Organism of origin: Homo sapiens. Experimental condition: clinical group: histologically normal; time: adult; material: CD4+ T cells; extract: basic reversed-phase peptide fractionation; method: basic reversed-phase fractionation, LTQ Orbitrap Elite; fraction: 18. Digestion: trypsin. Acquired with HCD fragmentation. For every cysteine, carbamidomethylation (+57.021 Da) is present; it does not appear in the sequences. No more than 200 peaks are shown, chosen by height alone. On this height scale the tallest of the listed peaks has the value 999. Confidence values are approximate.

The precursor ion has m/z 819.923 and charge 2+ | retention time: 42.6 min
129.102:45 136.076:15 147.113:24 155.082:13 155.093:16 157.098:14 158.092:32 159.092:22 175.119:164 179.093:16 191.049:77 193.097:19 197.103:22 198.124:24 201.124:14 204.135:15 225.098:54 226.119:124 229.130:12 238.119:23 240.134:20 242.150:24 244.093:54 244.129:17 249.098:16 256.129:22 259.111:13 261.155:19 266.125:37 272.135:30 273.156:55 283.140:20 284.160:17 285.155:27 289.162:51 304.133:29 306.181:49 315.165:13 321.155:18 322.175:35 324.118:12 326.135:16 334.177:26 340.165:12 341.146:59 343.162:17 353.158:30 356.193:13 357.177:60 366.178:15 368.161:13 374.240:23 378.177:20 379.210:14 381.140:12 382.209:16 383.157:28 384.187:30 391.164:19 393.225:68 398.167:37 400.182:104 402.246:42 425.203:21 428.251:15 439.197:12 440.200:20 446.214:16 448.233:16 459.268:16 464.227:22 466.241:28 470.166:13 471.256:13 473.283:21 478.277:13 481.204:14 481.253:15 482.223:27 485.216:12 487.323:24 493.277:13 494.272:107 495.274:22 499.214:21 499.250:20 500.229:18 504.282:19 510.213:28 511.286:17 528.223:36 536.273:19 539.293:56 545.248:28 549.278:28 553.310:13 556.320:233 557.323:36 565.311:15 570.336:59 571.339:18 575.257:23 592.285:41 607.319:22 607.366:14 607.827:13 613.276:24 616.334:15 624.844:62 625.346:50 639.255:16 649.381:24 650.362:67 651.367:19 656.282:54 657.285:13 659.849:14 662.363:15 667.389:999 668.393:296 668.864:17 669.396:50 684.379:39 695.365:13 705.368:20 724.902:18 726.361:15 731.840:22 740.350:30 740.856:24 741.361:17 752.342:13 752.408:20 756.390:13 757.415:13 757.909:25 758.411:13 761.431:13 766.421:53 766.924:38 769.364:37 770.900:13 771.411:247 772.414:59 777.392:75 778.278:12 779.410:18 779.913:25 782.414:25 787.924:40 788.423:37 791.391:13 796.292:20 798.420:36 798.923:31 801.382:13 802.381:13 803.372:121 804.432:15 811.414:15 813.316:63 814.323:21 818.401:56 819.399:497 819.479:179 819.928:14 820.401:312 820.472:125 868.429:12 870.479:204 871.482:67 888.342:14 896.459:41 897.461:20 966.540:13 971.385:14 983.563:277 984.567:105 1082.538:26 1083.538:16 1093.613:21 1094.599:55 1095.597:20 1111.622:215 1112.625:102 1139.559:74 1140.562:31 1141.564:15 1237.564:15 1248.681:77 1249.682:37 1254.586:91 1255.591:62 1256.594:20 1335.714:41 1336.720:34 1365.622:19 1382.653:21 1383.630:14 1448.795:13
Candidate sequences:
- [Carbamyl]-M[Oxidation]LSHQLVSQPGLNR | 0.99
Molecular formula: C68H115N23O22S
Calculated monoisotopic mass: 1637.8308 Da
Matched intensity: 34%
Organism: Homo sapiens
Observed mass: 1637.831 Da
Order taken from the database: none
Interpreted peaks: 175.119 y1, 289.162 y2, 402.246 y3, 459.268 y4, 556.320 y5, 684.379 y6, 771.411 y7, 870.479 y8, 983.563 y9, 1111.622 y10, 1248.681 y11, 624.844 y11^2+, 1335.714 y12, 1448.795 y13, 724.902 y13^2+, 191.049 b1, 304.133 b2, 391.164 b3, 528.223 b4, 656.282 b5, 769.364 b6, 868.429 b7, 158.092 y1-NH3, 272.135 y2-NH3, 539.293 y5-NH3, 966.540 y9-NH3, 1093.613 y10-H2O, 1094.599 y10-NH3, 616.334 y11-NH3^2+, 659.849 y12-NH3^2+, 240.134 b2-CH4SO, 464.227 b4-CH4SO, 510.213 b4-H2O, 592.285 b5-CH4SO, 639.255 b5-NH3, 705.368 b6-CH4SO, 752.342 b6-NH3, 804.432 b7-CH4SO, 500.229 a4, 787.924 precursor-CH4SO^2+, 811.414 precursor-NH3^2+, 819.928 precursor^2+, 283.140 int(QPG), 285.155 int(GLN), 315.165 int(VSQ), 353.158 int(SHQ), 379.210 int(HQL), 382.209 int(PGLN), 428.251 int(QLVS), 466.241 int(LSHQ), 478.277 int(HQLV), 557.323 y5 iso1, 625.346 y11^2+ iso1, 657.285 b5 iso1, 772.414 y7 iso1, 788.423 precursor-CH4SO^2+ iso1, 871.482 y8 iso1, 984.567 y9 iso1, 1095.597 y10-NH3 iso1, 1112.625 y10 iso1, 1249.682 y11 iso1, 1336.720 y12 iso1